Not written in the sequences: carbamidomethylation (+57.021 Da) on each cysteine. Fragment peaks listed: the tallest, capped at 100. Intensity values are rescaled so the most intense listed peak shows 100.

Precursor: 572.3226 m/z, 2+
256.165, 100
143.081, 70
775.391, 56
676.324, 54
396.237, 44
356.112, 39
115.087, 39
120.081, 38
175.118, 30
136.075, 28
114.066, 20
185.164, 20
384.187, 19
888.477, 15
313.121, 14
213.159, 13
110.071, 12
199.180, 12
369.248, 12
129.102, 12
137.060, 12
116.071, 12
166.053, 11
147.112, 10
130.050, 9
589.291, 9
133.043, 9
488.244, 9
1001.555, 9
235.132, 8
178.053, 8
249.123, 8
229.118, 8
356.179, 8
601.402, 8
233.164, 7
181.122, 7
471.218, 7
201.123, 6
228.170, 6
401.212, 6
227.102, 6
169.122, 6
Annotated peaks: 175.118 [y1] | 401.212 [y3] | 488.244 [y4] | 589.291 [y5] | 676.324 [y6] | 775.391 [y7] | 888.477 [y8] | 1001.555 [y9] | 143.081 [b1] | 256.165 [b2] | 369.248 [b3] | 384.187 [y3-NH3] | 471.218 [y4-NH3] | 115.087 [a1] | 228.170 [a2] | 185.164 [int(IV-CO)] | 213.159 [int(IV)] | 227.102 [int(PE)]
Possible sequences:
1. (carb)-VLIVSTSPER	0.90
Matched intensity: 57%
Cleavages seen: 8 of 9
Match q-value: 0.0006
Precursor neutral mass: 1142.631 Da
Residues the ladder does not order: P8-E9

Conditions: Sample source (organism): Rattus norvegicus. Scent marks, urine or clitoral gland extracts diluted in 25 mM ammonium bicarbonate, in-solution trypsin digestion; nanoLC C18 (50 cm) 3-40% acetonitrile gradient, Q Exactive or Q Exactive HF, DDA top-10 HCD, label-free quantification. The sample: method: nanoLC-MS/MS, data-dependent acquisition, label-free. Proteolysis was carried out with trypsin.